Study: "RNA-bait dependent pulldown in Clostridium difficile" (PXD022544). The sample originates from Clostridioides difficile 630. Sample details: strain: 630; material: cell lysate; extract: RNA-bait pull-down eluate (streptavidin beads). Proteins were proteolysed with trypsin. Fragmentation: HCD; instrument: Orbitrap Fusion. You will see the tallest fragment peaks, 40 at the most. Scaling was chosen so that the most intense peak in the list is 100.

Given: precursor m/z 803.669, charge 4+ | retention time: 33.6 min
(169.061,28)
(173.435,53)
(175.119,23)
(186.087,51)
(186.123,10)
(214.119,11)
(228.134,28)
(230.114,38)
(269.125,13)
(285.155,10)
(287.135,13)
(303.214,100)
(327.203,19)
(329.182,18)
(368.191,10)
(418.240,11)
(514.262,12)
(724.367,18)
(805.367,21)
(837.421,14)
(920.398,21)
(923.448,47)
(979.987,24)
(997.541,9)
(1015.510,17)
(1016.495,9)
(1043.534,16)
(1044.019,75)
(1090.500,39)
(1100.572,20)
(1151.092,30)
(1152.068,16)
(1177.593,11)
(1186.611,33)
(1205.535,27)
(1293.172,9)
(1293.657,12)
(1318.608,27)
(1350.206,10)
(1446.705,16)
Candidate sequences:
* GQTQVLNVATLGALGDVQKLDGLDEEEN[+0.9840]KR (very strong)
Modifications: deamidation on N28 | Explained intensity: 86% | Bond coverage: 21 of 29 | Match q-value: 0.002 | Protein match: Polyribonucleotide nucleotidyltransferase (pnp, Q18BI4) | Residues: 348-377 | Order taken from the database: G1-Q2, Q4-V5, N7-V8, G15-D16, V17-Q18, G22-L23
Peak annotations:
(169.061,28) [b2-NH3]
(173.435,53) [unknown]
(175.119,23) [y1]
(186.087,51) [b2]
(186.123,10) [NV-CO internal]
(214.119,11) [NV internal]
(228.134,28) [QV internal]
(230.114,38) [QT internal]
(269.125,13) [y6+++]
(285.155,10) [NVA internal]
(287.135,13) [b3]
(303.214,100) [y2]
(327.203,19) [VLN internal]
(329.182,18) [TQV internal]
(368.191,10) [unknown]
(418.240,11) [y3]
(514.262,12) [b5]
(724.367,18) [b7-NH3]
(805.367,21) [y6]
(837.421,14) [y14++]
(920.398,21) [y7]
(923.448,47) [y16++]
(979.987,24) [y17++]
(997.541,9) [unknown]
(1015.510,17) [y18++]
(1016.495,9) [unknown]
(1043.534,16) [unknown]
(1044.019,75) [y19++]
(1090.500,39) [y9]
(1100.572,20) [y20++]
(1151.092,30) [y21++]
(1152.068,16) [unknown]
(1177.593,11) [y22-H2O++]
(1186.611,33) [y22++]
(1205.535,27) [y10]
(1293.172,9) [y24++]
(1293.657,12) [unknown]
(1318.608,27) [y11]
(1350.206,10) [unknown]
(1446.705,16) [y12]